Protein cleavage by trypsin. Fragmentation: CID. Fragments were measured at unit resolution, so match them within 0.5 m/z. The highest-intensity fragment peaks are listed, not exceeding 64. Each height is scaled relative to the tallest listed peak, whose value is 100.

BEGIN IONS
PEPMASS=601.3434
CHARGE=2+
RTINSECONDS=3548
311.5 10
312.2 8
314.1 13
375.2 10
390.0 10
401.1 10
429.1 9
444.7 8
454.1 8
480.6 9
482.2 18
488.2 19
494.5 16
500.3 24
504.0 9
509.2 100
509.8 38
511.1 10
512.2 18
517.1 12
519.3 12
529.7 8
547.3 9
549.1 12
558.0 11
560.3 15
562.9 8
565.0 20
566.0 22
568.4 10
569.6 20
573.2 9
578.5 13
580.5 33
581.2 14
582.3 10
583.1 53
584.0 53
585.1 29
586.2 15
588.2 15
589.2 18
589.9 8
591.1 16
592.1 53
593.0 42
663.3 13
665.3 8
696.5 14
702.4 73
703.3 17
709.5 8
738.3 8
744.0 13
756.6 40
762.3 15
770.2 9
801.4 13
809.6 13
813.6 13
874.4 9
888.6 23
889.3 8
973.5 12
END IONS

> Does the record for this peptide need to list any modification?
Modifications to report: none.

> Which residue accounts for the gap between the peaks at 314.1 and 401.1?
Taking the difference yields 87.0, in agreement with serine (S), residue mass 87.0.

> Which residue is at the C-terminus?
Arginine [R].

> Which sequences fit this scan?
VDVSVVDLTVR
Est. probability: 99%
Runners-up: none close

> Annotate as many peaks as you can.
314.1 b3+
375.2 y3+
401.1 b4+
444.7 y8++
488.2 y4+
494.5 y9++
500.3 b5+
592.1 prec-H2O++
696.5 b7-H2O+
702.4 y6+
703.3 y6+ isotope
801.4 y7+
888.6 y8+

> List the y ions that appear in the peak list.
y3, y4, y6, y7, y8 and y9.

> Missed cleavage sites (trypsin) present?
No missed cleavages.

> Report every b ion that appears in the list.
b3, b4 and b5.

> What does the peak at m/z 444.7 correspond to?
That's y8++ at m/z 444.7, in other words the last 8 residues (SVVDLTVR), charge 2+.